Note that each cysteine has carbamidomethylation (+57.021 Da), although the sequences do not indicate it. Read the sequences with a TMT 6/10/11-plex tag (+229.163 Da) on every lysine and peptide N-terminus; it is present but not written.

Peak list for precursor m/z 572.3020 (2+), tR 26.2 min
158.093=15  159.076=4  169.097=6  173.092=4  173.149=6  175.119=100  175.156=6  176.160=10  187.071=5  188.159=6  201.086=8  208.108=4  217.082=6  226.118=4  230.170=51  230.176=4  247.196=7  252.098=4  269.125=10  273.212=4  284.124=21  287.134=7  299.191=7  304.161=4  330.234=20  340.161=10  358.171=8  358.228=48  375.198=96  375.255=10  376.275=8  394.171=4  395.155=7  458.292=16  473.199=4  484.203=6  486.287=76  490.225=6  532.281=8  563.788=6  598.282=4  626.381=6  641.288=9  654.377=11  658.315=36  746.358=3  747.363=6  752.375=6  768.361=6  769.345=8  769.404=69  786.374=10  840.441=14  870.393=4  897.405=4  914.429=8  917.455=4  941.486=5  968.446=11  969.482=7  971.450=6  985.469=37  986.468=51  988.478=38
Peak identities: y1 +R = 175.119, y2 +E = 304.161, y3 +A = 375.198, y4 +D = 490.225, y6 +PA = 658.315, y7 +Q = 786.374, b1 +Q = 358.228, b2 +Q = 486.287, b4 +PA = 654.377, b5 +D = 769.404, b6 +A = 840.441, b7 +E = 969.482, y1-NH3 = 158.093, y2-NH3 = 287.134, y3-NH3 = 358.171, y4-NH3 = 473.199, y6-NH3 = 641.288, y7-H2O = 768.361, y7-NH3 = 769.345, b5-NH3 = 752.375, a1 = 330.234, a2 = 458.292, a4 = 626.381, a7 = 941.486, parent-NH3 2+ = 563.788, AD-CO internal = 159.076, PA internal = 169.097, AE-CO internal = 173.092, AD internal = 187.071, AE internal = 201.086, QP internal = 226.118, PAD internal = 284.124, PADAE internal = 484.203, intact tag = 230.170
Peptide call: QQPADAER (0.99)
Mods: only the fixed ones; Monoisotopic mass: 1142.5883 Da; Cleavages seen: 6 of 7; Neutral mass: 1142.589 Da; Order taken from the database: P3-A4

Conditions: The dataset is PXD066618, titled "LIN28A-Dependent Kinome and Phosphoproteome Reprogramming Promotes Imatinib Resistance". Species: Homo sapiens. The study compares the proteome and phosphoproteome of the K562 chronic myeloid leukemia cell line with an imatinib-resistant derivative (ImR), cultured with or without imatinib, to find mediators of tyrosine kinase inhibitor resistance. Further TMT plexes compare ImR cells with LIN28A shRNA knockdown against scrambled control, and K562 cells overexpressing LIN28A against empty vector. Each run is a high-pH fraction of one multiplexed TMT-11plex pool, so conditions are mixed within each run. SP3 cleanup, LysC/trypsin digestion, TMT-11plex labelling with pervanadate-treated pTyr booster channel; SH2-superbinder pTyr enrichment then Ti4+-IMAC pSer/pThr enrichment; high-pH reversed-phase fractionation; nanoLC C18 on a Q Exactive Plus in DDA mode. The sample: material: cells; medium: IMDM with GlutaMAX and 10% fetal bovine serum; extract: pSer/pThr phosphopeptides (Ti4+-IMAC). Proteins were cut into peptides with trypsin. MS instrument: Q Exactive Plus | fragmentation: HCD.